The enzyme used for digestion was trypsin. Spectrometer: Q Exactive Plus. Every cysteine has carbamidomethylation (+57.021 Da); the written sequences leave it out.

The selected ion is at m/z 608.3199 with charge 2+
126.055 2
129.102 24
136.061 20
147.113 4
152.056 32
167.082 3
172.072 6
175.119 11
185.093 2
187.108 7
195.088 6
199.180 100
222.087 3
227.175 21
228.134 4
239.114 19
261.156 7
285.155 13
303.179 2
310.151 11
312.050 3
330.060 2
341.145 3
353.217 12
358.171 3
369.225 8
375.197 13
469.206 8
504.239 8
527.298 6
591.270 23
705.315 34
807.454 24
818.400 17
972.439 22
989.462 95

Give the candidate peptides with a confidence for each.
1. LIGNLNSENNK [confident, 99%]

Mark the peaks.
147.113: y1 | 261.156: y2 | 375.197: y3 | 504.239: y4 | 591.270: y5 | 705.315: y6 | 818.400: y7 | 989.462: y9 | 227.175: b2 | 129.102: y1-H2O | 358.171: y3-NH3 | 972.439: y9-NH3 | 199.180: a2 | 172.072: int. GN | 228.134: int. NL | 285.155: int. IGN

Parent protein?
Volume-regulated anion channel subunit LRRC8D (LRRC8D, Q7L1W4), residues 567 to 577.

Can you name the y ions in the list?
y1, y2, y3, y4, y5, y6, y7 and y9.

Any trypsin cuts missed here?
Count: 0.